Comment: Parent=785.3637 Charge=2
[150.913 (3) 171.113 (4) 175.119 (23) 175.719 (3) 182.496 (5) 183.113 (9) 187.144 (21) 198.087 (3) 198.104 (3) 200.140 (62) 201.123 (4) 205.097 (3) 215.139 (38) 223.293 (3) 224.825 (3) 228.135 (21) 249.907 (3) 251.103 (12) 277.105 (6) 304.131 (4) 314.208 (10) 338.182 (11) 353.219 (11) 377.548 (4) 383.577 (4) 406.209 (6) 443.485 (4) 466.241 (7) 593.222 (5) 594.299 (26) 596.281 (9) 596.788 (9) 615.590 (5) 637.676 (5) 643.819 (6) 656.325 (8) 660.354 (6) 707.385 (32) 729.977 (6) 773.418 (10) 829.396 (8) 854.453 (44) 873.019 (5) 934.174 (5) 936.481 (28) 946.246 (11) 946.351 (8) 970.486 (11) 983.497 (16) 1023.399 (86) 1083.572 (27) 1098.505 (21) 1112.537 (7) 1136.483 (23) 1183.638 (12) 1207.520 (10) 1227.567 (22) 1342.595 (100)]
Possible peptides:
* NLDDEEFLQQYR (prob. 99%)
Formula: C68H100N18O25; Theoretical neutral mass: 1568.7107 Da; Precursor error: +1.4 ppm; Share of listed intensity explained: 43%; Bond coverage: 10 of 11; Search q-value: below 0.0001; Protein's organism: Mus musculus
Ion assignments: 1342.595 y10, 200.140 a2, 854.453 y6, 707.385 y5, 594.299 y4, 175.119 y1, 1227.567 y9, 228.135 b2, 983.497 y7, 338.182 y2, 466.241 y3, 1112.537 y8

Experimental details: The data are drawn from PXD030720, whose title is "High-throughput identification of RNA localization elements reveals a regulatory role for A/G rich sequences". In terms of species, the sample is from Mus musculus. Conditions of this sample: material: RNA pull-down eluate from differentiated neuronal cell lysate; extract: desthiobiotinylated RNA affinity purification. Peptides were produced with trypsin as the protease. Acquired on Q Exactive HF. Processing: isotope clusters collapsed and converted to charge 1; other peaks left as measured.